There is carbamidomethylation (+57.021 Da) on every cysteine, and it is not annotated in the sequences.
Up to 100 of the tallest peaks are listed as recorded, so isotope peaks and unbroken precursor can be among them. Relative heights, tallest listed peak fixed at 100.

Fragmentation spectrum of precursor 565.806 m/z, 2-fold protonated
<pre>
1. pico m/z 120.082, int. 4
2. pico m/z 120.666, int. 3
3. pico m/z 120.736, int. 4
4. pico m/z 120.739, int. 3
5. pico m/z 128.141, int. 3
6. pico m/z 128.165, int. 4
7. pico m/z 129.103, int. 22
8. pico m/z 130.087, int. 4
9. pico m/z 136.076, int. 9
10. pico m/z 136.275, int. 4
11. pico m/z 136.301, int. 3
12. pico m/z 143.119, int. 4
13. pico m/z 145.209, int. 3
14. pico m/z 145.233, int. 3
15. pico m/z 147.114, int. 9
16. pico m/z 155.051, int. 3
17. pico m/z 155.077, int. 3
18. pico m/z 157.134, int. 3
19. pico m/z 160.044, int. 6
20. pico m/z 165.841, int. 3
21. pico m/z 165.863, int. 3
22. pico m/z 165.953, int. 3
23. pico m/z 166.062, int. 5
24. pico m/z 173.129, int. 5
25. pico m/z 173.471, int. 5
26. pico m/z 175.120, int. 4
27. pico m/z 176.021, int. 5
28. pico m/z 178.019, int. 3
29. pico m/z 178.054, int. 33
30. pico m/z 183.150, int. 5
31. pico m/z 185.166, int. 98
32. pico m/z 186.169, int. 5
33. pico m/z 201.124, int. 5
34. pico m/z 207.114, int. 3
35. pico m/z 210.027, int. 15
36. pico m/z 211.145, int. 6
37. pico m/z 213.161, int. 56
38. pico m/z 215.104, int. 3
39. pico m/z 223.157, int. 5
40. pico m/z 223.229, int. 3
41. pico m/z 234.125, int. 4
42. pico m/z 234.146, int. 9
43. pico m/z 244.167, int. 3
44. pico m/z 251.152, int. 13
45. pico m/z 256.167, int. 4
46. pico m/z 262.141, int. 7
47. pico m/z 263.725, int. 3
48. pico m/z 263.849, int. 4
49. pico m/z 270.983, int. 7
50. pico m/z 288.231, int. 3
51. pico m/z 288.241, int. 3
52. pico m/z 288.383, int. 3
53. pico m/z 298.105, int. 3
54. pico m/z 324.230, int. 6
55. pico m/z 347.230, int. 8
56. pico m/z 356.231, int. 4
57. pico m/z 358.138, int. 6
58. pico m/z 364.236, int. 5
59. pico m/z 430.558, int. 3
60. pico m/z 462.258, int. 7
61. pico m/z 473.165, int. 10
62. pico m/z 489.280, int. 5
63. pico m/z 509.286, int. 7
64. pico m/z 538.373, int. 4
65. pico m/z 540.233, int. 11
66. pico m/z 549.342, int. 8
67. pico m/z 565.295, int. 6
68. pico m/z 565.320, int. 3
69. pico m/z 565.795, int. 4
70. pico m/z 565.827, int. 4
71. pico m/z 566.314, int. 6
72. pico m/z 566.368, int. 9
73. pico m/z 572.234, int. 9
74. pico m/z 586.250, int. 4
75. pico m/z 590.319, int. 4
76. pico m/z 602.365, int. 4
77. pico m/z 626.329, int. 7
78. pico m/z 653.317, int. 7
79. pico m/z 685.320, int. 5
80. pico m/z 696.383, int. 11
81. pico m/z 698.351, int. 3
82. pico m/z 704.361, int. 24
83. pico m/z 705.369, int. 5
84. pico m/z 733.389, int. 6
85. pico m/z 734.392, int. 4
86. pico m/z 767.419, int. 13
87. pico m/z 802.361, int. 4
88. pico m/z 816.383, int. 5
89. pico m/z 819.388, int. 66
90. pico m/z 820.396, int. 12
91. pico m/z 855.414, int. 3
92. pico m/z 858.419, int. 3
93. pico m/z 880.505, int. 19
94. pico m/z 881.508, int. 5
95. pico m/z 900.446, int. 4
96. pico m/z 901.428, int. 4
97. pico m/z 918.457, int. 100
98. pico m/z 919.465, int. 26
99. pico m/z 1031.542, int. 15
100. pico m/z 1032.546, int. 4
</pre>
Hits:
#1 VLVDNQDISK | 99%
Mods: none
Chemical formula: C48H83N13O18
Explained intensity: 55%
Bonds covered: 9 of 9
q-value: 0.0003
Observed mass: 1129.597 Da
Order not fixed by the main ion series: none
Marked peaks:
- 129.103: y(1)-H2O
- 130.087: y(1)-NH3
- 147.114: y(1)
- 173.129: internal-IS-CO
- 185.166: a(2)
- 186.169: a(2) iso1
- 201.124: internal-IS
- 213.161: b(2)
- 215.104: internal-VD
- 234.146: y(2)
- 347.230: y(3)
- 358.138: internal-DNQ
- 462.258: y(4)
- 473.165: internal-DNQD
- 590.319: y(5)
- 704.361: y(6)
- 705.369: y(6) iso1
- 802.361: y(7)-NH3
- 819.388: y(7)
- 820.396: y(7) iso1
- 900.446: y(8)-H2O
- 901.428: y(8)-NH3
- 918.457: y(8)
- 919.465: y(8) iso1
- 1031.542: y(9)
- 1032.546: y(9) iso1

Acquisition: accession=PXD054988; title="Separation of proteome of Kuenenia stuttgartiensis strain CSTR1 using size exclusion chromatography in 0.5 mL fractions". Taxonomy: Candidatus Kuenenia stuttgartensis. The sample: run type: fraction series; strain: CSTR1; material: cell extract; extract: size exclusion fraction F3 (0.5 mL); fraction: F3. Cleavage enzyme: trypsin. Recorded with HCD fragmentation (instrument: Orbitrap Fusion).